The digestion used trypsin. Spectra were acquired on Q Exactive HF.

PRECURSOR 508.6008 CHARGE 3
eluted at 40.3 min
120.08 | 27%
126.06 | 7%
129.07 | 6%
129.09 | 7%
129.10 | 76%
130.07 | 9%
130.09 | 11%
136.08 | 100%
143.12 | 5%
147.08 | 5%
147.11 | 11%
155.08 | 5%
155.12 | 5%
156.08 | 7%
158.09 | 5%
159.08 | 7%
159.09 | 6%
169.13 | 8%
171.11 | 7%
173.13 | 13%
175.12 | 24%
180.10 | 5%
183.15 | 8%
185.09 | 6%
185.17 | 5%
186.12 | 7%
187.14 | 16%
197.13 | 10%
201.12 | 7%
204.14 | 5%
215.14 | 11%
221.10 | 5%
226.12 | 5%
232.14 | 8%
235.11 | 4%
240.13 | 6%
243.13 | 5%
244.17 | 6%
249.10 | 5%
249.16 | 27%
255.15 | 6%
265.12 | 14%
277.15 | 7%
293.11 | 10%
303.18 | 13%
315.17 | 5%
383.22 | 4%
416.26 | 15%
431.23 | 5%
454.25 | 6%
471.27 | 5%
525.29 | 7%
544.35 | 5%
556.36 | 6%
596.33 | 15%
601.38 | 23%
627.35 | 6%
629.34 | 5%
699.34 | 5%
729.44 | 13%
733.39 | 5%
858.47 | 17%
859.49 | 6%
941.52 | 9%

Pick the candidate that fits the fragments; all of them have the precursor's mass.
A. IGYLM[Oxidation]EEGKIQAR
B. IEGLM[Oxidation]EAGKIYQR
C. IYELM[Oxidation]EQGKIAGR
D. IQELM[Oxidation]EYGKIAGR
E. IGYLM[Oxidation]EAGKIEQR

C, namely IYELM[Oxidation]EQGKIAGR.

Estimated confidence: 0.99
Fragment matches:
mz,ion
136.08,Y immonium
158.09,y1-NH3
175.12,y1
232.14,y2
249.16,a2
277.15,b2
303.18,y3
416.26,y4
544.35,y5
601.38,y6
729.44,y7
858.47,y8
941.52,y9-CH4SO